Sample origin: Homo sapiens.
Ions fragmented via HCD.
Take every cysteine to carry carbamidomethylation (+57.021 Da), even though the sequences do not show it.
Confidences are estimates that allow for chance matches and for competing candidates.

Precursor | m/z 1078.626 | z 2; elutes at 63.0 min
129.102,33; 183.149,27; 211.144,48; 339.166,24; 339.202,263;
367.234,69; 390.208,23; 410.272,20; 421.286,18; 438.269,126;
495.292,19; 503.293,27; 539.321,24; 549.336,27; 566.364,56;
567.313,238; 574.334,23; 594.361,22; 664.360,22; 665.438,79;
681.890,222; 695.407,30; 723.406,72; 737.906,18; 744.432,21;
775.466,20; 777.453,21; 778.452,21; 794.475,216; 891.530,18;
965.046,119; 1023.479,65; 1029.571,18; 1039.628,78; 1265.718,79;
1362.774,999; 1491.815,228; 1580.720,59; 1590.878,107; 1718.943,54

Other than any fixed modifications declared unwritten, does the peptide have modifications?
The answer is no.

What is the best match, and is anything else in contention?
- VKPLQVEPPEPVVAVALGASR (near certain, 99%)

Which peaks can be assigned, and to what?
y4+ (390.21), y5+ (503.29), y6+ (574.33), y8+ (744.43), y11+ (1039.63), y13+ (1265.72), y14+ (1362.77), y14++ (681.89), y15+ (1491.82), y16+ (1590.88), y17+ (1718.94), y19++ (965.05), b5+ (566.36), b6+ (665.44), b7+ (794.48), b8+ (891.53), y15-NH3++ (737.91), b2-NH3+ (211.14), b4-NH3+ (421.29), b5-NH3+ (549.34), b7-NH3+ (777.45), int. PLQ (339.20), int. PVVA (367.23), int. PLQV (438.27), int. PLQVE (567.31), b7-NH3+ M+1 (778.45)